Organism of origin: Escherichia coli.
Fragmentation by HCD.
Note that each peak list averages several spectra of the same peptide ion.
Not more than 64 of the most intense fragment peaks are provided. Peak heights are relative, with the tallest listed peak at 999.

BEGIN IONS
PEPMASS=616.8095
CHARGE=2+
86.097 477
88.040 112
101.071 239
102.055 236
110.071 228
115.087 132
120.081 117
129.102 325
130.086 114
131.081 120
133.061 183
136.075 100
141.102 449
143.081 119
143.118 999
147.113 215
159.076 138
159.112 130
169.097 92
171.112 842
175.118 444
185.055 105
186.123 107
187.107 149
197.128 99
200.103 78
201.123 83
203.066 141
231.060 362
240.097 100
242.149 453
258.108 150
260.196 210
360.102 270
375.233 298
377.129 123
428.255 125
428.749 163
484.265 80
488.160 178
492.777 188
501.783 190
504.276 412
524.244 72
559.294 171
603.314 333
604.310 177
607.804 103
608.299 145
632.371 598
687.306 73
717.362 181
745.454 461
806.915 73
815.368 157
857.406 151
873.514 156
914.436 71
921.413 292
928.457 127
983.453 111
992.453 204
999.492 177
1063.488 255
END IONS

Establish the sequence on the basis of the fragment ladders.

Precursor m/z 616.8095 at 2+ works out to 1231.604 Da neutral mass.

Take water plus a proton (19.018) as the start and read the y series from the C-terminus:
y1 175.118: +156.100 = R
y3 375.233: +200.115 = a gap consistent with L/I + S, or T + V
y4 504.276: +129.043 = E
y5 632.371: +128.095 = K
y6 745.454: +113.083 = L/I
y7 873.514: +128.060 = Q
MH+ exceeds the last y ion by 359.10, corresponding to a gap, left open

b series | from N-terminus | start H+ (1.007):
b2 231.060: +230.053 = tentatively D + D
b3 360.102: +129.042 = E
b4 488.160: +128.058 = Q

Reading, N- to C-terminus: {230.053}EQLKE{200.115}R (unresolved stretches are given as masses). L = Leu or Ile.

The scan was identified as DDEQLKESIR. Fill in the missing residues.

230.053 = DD (calculated 230.054)
200.115 = SI (calculated 200.116)
Total: 1231.604 Da calculated, 1231.604 Da from the precursor.

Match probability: 0.99
Interpreted peaks:
86.10,immonium L/I
88.04,a1
101.07,immonium Q
102.06,immonium E
175.12,y1
203.07,a2
231.06,b2
360.10,b3
375.23,y3
428.26,y7-H2O^2+
428.75,y7-NH3^2+
488.16,b4
492.78,y8-H2O^2+
501.78,y8^2+
504.28,y4
559.29,y9^2+
607.80,precursor-H2O^2+
608.30,precursor-NH3^2+
632.37,y5
745.45,y6
873.51,y7